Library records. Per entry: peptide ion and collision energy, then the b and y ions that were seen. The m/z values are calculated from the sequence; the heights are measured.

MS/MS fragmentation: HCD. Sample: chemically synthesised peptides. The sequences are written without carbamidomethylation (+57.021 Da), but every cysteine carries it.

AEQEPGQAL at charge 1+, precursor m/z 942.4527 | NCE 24
485.272 / 100 "y5"
811.358 / 27 "b8"
740.321 / 23 "b7"
458.188 / 6 "b4"
614.314 / 6 "y6"
742.373 / 5 "y7"
612.262 / 2 "b6"
329.146 / 1 "b3"
555.241 / 1 "b5"

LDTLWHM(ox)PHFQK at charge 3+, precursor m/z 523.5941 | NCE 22
670.832 / 100 "y10(2+)"
728.346 / 77 "y11(2+)"
563.766 / 43 "y8(2+)"
229.118 / 31 "b2"
620.308 / 25 "y9(2+)"
470.727 / 16 "y7(2+)"
330.166 / 9 "b3"
711.835 / 6 "b11(2+)"
656.352 / 5 "y5"
402.197 / 4 "y6(2+)"
147.113 / 2 "y1"
443.250 / 2 "b4"
629.329 / 2 "b5"
803.387 / 2 "y6"
940.446 / 2 "y7"

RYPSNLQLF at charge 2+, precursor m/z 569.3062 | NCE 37
618.299 / 100 "b5"
166.086 / 86 "y1"
859.442 / 65 "b7"
731.383 / 33 "b6"
320.172 / 14 "b2"
279.170 / 13 "y2"
504.257 / 7 "b4"
972.526 / 5 "b8"
366.195 / 4 "b6(2+)"

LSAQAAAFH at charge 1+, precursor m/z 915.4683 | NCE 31
156.077 / 100 "y1"
303.145 / 78 "y2"
374.182 / 62 "y3"
445.219 / 47 "y4"
542.293 / 31 "b6"
516.257 / 27 "y5"
613.330 / 26 "b7"
471.256 / 24 "b5"
760.399 / 13 "b8"
400.219 / 12 "b4"
272.160 / 6 "b3"

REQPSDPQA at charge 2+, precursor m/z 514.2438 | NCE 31
713.321 / 100 "b6"
414.210 / 21 "b3"
315.166 / 14 "y3"
598.294 / 10 "b5"
810.374 / 8 "b7"
218.114 / 2 "y2"
286.151 / 2 "b2"
405.691 / 2 "b7(2+)"
938.433 / 2 "b8"
357.164 / 1 "b6(2+)"
614.278 / 1 "y6"

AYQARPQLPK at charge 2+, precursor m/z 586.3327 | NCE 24
928.500 / 100 "b8"
244.166 / 94 "y2"
469.283 / 20 "y8(2+)"
590.305 / 17 "b5"
809.499 / 16 "y7"
582.361 / 14 "y5"
937.558 / 14 "y8"
550.814 / 13 "y9(2+)"
815.416 / 13 "b7"
464.754 / 10 "b8(2+)"
513.280 / 9 "b9(2+)"
235.108 / 7 "b2"
357.250 / 7 "y3"
363.166 / 7 "b3"
147.113 / 6 "y1"
738.462 / 6 "y6"
408.212 / 4 "b7(2+)"
434.203 / 1 "b4"

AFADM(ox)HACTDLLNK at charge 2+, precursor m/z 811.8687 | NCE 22
702.816 / 100 "y12(2+)"
1362.582 / 80 "b12"
261.156 / 66 "y2"
609.784 / 66 "y10(2+)"
487.324 / 64 "y4"
667.297 / 48 "y11(2+)"
689.271 / 48 "b6"
1136.414 / 48 "b10"
863.429 / 45 "y7"
1249.498 / 39 "b11"
934.466 / 20 "y8"
374.240 / 18 "y3"
1071.525 / 18 "y9"
625.252 / 14 "b11(2+)"
738.816 / 14 "b13(2+)"
760.308 / 14 "b7"
219.113 / 9 "b2"
602.351 / 9 "y5"
681.794 / 9 "b12(2+)"
147.113 / 7 "y1"

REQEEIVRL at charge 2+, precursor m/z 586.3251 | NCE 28
520.778 / 100 "b8(2+)"
672.295 / 62 "b5"
785.379 / 47 "b6"
884.447 / 43 "b7"
500.355 / 35 "y4"
629.398 / 35 "y5"
543.252 / 27 "b4"
1015.542 / 22 "y8"
886.499 / 18 "y7"
286.151 / 8 "b2"
387.271 / 7 "y3"
288.203 / 6 "y2"
393.193 / 6 "b6(2+)"
132.102 / 5 "y1"
758.441 / 5 "y6"
414.210 / 3 "b3"